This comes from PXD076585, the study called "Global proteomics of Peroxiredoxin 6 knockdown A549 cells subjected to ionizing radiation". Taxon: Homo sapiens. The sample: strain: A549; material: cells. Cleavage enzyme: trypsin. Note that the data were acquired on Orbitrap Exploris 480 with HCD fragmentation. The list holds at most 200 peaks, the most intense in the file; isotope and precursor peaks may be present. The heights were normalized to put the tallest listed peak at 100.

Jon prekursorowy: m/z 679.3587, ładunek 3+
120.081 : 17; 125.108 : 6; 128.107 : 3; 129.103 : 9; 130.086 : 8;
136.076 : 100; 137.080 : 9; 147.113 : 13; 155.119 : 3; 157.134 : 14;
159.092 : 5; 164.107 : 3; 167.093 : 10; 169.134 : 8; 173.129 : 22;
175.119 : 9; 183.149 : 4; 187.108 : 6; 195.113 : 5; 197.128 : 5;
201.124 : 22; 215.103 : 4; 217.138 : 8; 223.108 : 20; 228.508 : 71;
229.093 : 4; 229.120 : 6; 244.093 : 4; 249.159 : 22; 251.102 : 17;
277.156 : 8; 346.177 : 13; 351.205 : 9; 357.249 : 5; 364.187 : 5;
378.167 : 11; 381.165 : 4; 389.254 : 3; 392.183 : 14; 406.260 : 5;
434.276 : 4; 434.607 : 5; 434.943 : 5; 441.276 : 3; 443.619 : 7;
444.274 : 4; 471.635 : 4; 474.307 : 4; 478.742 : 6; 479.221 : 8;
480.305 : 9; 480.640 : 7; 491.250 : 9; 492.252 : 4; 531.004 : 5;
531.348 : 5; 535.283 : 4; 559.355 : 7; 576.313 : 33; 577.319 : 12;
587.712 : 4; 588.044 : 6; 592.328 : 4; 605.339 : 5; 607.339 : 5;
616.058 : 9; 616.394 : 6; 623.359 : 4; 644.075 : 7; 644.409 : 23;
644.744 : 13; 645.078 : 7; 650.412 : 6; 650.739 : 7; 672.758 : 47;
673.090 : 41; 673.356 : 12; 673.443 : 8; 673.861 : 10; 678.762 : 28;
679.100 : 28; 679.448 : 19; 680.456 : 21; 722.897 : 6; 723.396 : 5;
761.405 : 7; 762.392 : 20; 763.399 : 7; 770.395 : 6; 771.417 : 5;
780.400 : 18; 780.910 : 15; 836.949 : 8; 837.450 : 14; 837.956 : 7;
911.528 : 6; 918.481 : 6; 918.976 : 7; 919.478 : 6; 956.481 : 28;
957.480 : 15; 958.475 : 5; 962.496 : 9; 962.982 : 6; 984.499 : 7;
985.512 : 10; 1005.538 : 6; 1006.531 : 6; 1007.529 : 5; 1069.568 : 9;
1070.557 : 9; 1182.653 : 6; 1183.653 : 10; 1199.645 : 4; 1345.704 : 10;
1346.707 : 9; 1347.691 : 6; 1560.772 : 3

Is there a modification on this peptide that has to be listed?
Yes, the peptide carries carbamidomethylation on H10.

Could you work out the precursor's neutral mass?
From (m/z − 1.00728) × 3 we get 2035.054 Da.

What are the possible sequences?
LSYLDVYLIH(cam)WPQGFK
Est. probability: 90%
Other candidates: none close

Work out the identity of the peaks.
120.08 is imm(F) | 129.10 is y1-H2O | 130.09 is y1-NH3 | 136.08 is imm(Y) | 137.08 is imm(Y) isotope | 147.11 is y1 | 159.09 is imm(W) | 173.13 is a2 | 201.12 is b2 | 277.16 is y2-NH3 | 346.18 is b3-H2O | 351.21 is y3 | 364.19 is b3 | 378.17 is int DVY | 392.18 is int YLD | 478.74 is y7²⁺ | 491.25 is int YLDV | 492.25 is int YLDV isotope | 535.28 is y8²⁺ | 576.31 is y5 | 577.32 is y5 isotope | 607.34 is int LIH(cam)W | 673.36 is y10²⁺ | 673.86 is y10²⁺ isotope | 722.90 is y11²⁺ | 723.40 is y11²⁺ isotope | 762.39 is y6 | 763.40 is y6 isotope | 770.40 is b12-H2O²⁺ | 780.40 is y12²⁺ | 836.95 is y13²⁺ | 837.45 is y13²⁺ isotope | 837.96 is y13²⁺ 2nd isotope | 918.48 is y14²⁺ | 918.98 is y14²⁺ isotope | 919.48 is y14²⁺ 2nd isotope | 956.48 is y7 | 957.48 is y7 isotope | 1069.57 is y8 | 1182.65 is y9 | 1345.70 is y10 | 1346.71 is y10 isotope

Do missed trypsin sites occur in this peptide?
Zero missed sites.

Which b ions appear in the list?
b2 and b3.